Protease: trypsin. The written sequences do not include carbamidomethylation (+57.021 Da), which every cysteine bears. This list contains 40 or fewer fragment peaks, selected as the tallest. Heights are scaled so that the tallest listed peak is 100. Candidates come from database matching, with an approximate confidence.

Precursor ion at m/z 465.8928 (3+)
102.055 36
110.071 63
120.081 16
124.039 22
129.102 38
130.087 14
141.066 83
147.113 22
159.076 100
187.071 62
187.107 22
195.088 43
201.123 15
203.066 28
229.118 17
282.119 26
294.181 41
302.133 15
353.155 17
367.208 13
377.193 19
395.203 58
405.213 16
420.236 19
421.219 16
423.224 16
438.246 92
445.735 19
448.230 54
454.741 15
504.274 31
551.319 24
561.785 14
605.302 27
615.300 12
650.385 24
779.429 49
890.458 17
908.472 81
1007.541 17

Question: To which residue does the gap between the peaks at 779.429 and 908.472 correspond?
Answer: The gap comes to 129.043. The residue that fits is glutamate (E), residue mass 129.043.

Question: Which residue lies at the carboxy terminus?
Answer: Lysine, symbol K.

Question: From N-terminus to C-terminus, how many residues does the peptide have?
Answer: Peptide length = 12 residues.

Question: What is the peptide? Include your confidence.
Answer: GESDVEEVKEFK (99%)

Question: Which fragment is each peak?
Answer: {"y1 +K": 147.113, "y2 +F": 294.181, "y3 +E": 423.224, "y4 +K": 551.319, "y5 +V": 650.385, "y6 +E": 779.429, "y7 +E": 908.472, "y7(2+)": 454.741, "y8 +V": 1007.541, "y8(2+)": 504.274, "y9(2+) +D": 561.785, "y10(2+) +S": 605.302, "b2 +GE": 187.071, "y1-H2O": 129.102, "y1-NH3": 130.087, "y3-H2O": 405.213, "y7-H2O": 890.458, "y7-H2O(2+)": 445.735, "a2": 159.076, "internal-VE-CO": 201.123, "internal-SD": 203.066, "internal-VE": 229.118, "internal-SDV": 302.133, "E immonium": 102.055, "F immonium": 120.081}